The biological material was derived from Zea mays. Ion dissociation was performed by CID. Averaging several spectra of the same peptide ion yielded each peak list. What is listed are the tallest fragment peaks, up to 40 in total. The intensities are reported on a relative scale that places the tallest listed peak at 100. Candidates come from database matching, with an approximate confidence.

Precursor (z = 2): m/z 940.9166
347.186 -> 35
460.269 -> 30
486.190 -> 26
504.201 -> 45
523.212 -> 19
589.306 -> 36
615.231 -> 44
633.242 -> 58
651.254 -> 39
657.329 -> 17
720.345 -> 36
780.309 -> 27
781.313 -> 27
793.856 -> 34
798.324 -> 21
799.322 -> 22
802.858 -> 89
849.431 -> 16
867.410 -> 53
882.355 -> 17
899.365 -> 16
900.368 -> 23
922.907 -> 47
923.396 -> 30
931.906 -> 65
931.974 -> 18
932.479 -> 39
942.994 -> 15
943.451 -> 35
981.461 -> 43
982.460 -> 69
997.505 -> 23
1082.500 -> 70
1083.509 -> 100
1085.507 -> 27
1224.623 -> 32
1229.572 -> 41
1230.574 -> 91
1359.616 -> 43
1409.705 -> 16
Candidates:
1) EFSGTEFTN[Deamidated]FMELAEK | 0.99
Modified residues: deamidation on N9
Theoretical neutral mass: 1879.8186 Da
Bonds covered: 10 of 15
Order not fixed by the main ion series: E1-F2, S3-T5, A14-K16
Ions assigned:
347.186: y3
460.269: y4
589.306: y5
720.345: y6
867.410: y7
982.460: y8
1083.509: y9
1230.574: y10
1359.616: y11
802.858: y14²⁺
651.254: b6
798.324: b7
899.365: b8
849.431: y7-H2O
793.856: y14-H2O²⁺
504.201: b5-H2O
633.242: b6-H2O
780.309: b7-H2O
931.906: precursor-H2O²⁺
781.313: b7-H2O 13C